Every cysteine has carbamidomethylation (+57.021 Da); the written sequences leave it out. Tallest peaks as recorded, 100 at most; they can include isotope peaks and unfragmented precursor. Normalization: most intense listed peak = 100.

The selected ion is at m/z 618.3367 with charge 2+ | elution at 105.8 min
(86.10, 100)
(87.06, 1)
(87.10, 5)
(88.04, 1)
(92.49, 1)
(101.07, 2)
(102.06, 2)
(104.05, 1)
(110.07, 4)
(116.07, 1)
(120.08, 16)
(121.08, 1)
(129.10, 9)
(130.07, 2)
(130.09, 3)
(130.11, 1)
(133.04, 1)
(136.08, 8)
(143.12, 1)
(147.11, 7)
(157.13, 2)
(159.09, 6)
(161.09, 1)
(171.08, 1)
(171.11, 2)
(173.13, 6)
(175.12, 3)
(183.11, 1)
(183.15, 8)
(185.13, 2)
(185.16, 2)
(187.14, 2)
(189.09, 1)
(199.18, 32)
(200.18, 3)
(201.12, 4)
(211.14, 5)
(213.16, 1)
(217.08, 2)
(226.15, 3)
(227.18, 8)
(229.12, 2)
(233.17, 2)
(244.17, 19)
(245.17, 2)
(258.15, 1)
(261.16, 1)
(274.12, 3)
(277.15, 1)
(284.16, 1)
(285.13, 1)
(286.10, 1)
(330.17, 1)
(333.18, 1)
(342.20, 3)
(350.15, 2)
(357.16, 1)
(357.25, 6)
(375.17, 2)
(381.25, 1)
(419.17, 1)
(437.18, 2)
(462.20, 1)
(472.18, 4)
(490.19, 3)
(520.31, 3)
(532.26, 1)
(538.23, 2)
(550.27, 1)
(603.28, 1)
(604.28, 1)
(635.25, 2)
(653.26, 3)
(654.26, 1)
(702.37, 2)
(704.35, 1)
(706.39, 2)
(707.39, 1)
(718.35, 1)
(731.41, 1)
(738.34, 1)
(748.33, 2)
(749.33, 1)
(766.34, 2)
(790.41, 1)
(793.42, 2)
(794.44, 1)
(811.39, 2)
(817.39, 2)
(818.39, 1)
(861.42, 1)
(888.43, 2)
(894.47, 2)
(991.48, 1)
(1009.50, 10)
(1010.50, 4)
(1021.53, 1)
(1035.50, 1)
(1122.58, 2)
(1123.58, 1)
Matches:
* ILDTSWYLPK (99%)
Modified residues: none | Molecular formula: C60H90N12O16 | Calculated monoisotopic mass: 1234.6598 Da | Precursor error: -0.8 ppm | Backbone bonds with an ion: 9 of 9 | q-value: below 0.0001 | Source protein: Sulfurtransferase (LOC127354484, A0A8P4KQJ4) | Protein positions: 26-35 | Protein's organism: Dicentrarchus labrax
Marked peaks:
m/z 86.10: Imm-L/I
m/z 199.18: a2
m/z 244.17: y2
m/z 1009.50: y8
m/z 129.10: y1-H2O
m/z 136.08: Imm-Y
m/z 183.15: internal LP-CO
m/z 227.18: b2
m/z 147.11: y1
m/z 159.09: Imm-W
m/z 357.25: y3
m/z 211.14: internal LP
m/z 87.10: Imm-L/I M+1
m/z 1010.50: y8 M+1
m/z 201.12: internal LD-CO
m/z 274.12: internal SW
m/z 130.09: y1-NH3
m/z 226.15: y2-H2O
m/z 520.31: y4
m/z 342.20: b3
m/z 200.18: a2 M+1
m/z 490.19: internal DTSW
m/z 437.18: internal SWY
m/z 706.39: y5
m/z 1122.58: y9
m/z 894.47: y7
m/z 229.12: internal LD
m/z 217.08: internal DT
m/z 793.42: y6
m/z 350.15: internal WY
m/z 245.17: y2 M+1
m/z 375.17: internal TSW
m/z 538.23: internal TSWY
m/z 277.15: internal YL
m/z 357.16: internal TSW-H2O
m/z 1123.58: y9 M+1
m/z 861.42: b7-H2O
m/z 991.48: y8-H2O
m/z 189.09: internal TS
m/z 550.27: internal SWYL
m/z 419.17: internal SWY-H2O
m/z 130.11: y1-H2O M+1
m/z 171.08: internal TS-H2O
m/z 707.39: y5 M+1
m/z 161.09: internal TS-CO
m/z 330.17: internal LDT
m/z 88.04: Imm-D

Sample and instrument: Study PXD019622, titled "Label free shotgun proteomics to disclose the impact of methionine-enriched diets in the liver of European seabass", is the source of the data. The sample derives from Dicentrarchus labrax. The sample: material: liver; time: 85 days of feeding. Proteins were proteolysed with trypsin. Instrument for these spectra: Q Exactive.